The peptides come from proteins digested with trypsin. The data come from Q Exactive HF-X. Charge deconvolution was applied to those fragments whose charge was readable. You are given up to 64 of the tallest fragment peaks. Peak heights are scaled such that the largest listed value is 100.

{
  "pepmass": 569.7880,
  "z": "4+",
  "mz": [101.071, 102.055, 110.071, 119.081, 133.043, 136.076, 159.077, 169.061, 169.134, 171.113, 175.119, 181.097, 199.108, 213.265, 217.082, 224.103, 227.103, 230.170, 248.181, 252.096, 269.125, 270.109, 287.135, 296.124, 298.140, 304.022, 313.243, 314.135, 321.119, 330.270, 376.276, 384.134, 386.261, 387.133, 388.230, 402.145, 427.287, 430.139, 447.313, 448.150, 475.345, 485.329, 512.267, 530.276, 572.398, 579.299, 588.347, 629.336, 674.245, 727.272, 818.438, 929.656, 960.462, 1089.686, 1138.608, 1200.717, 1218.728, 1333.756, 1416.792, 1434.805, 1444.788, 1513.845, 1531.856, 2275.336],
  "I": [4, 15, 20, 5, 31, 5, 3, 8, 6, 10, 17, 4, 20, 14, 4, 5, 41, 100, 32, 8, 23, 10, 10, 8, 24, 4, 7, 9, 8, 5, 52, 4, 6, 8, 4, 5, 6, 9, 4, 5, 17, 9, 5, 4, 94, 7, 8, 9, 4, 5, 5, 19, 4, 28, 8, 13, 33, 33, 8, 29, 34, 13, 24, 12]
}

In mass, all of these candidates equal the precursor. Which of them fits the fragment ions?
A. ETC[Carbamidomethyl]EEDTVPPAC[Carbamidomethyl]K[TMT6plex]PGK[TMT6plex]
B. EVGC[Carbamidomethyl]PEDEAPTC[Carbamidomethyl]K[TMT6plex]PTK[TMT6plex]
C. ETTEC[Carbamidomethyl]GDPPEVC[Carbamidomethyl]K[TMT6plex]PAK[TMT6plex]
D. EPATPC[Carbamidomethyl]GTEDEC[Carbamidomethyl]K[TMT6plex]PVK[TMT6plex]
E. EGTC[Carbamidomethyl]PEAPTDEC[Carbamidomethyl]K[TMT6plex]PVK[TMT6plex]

Best fit: E
Series b and y, matched ions: 2 for A, 1 for B, 2 for C, 9 for D and 11 for E.

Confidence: 99%
Fragment matches: 102.055 = a1, 133.043 = immonium C(cam), 159.077 = a2, 169.061 = b2-H2O, 171.113 = internal PT-CO, 181.097 = internal PT-H2O, 199.108 = internal PT, 217.082 = internal TD, 227.103 = internal PE, 230.170 = cleaved tag, 270.109 = b3-H2O, 296.124 = internal PTD-H2O, 298.140 = internal PEA, 314.135 = internal PTD, 376.276 = y1, 387.133 = internal C[Carbamidomethyl]PE, 430.139 = b4-H2O, 448.150 = b4, 475.345 = y2, 572.398 = y3, 674.245 = b6, 727.272 = b7-H2O, 929.656 = y4, 960.462 = internal PTDEC[Carbamidomethyl]K[TMT6plex], 1089.686 = y5, 1200.717 = y6-H2O, 1218.728 = y6, 1333.756 = y7, 1416.792 = y8-H2O, 1434.805 = y8, 1513.845 = y9-H2O, 1531.856 = y9